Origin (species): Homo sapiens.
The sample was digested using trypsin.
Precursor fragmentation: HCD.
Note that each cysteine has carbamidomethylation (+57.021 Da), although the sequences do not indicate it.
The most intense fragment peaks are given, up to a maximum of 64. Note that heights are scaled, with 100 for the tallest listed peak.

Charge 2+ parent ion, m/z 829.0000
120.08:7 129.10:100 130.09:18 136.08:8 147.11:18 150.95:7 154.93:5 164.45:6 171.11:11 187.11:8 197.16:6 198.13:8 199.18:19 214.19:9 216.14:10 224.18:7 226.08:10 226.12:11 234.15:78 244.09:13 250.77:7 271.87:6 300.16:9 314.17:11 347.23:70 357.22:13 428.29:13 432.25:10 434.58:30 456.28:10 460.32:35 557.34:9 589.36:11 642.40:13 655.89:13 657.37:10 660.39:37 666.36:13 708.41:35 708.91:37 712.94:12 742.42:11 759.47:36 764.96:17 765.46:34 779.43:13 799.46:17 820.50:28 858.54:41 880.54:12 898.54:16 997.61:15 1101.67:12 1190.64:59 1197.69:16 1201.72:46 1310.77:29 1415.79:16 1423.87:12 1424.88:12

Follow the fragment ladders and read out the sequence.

From precursor m/z 829.0000 and charge 2+, the neutral mass comes to 1655.985 Da.

Series: y; read from: C-terminus; start: water plus a proton (19.018):
y1 147.11: +128.09 = K
y2 234.15: +87.04 = S
y3 347.23: +113.08 = L/I
y4 460.32: +113.09 = L/I
y5 589.36: +129.04 = E
y6 660.39: +71.03 = A
y7 759.47: +99.08 = V
y8 858.54: +99.07 = V
y 1201.72: +343.18 = a stretch of undetermined residues
Step from the final y ion to the whole peptide (MH+): 455.27 = a stretch of undetermined residues

b ions in order from the N-terminus, measured from a proton (1.007):
b 357.22: +356.21 = a stretch of undetermined residues
b 456.28: +99.06 = V
b 557.34: +101.06 = T
b 799.46: +242.12 = a mass that would fit E + L/I, or K + N, or N + Q
b 898.54: +99.08 = V
b 997.61: +99.07 = V
b 1197.69: +200.08 = a mass that would fit A + E
b 1310.77: +113.08 = L/I
b 1423.87: +113.10 = L/I
From: last b ion; to: whole peptide (MH+ - H2O); difference: 215.11 = a mass that would fit K + S

The steps fix (356.21 Da)VT(242.12 Da)VVAELLSK, where a mass stands for residues that they leave open. Mass does not tell L from I, so L stands for either.

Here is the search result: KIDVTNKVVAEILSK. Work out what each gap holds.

KID weighs 356.206, for the gap of 356.21.
NK weighs 242.138, for the gap of 242.12.
The whole peptide comes to 1655.982 Da, against 1655.985 measured.

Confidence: 99%
Matched peaks:
y(1)-H2O: 129.10
y(2): 234.15
y(3): 347.23
y(11): 1201.72
y(8): 858.54
y(6): 660.39
y(13)++ isotope: 708.91
y(7): 759.47
y(4): 460.32
y(13)++: 708.41
b(12): 1310.77
parent-NH3++: 820.50
y(1)-NH3: 130.09
y(1): 147.11
y(14)++: 764.96
b(7): 799.46
b(11): 1197.69
b(8): 898.54
b(9): 997.61
a(4): 428.29
b(12)++: 655.89
b(3): 357.22
b(13) isotope: 1424.88
b(13): 1423.87
y(5): 589.36
int(AEI): 314.17
int(VA): 171.11
y(2)-H2O: 216.14
b(4): 456.28
int(VAE): 300.16
b(5): 557.34
a(2): 214.19
b(2)-H2O: 224.18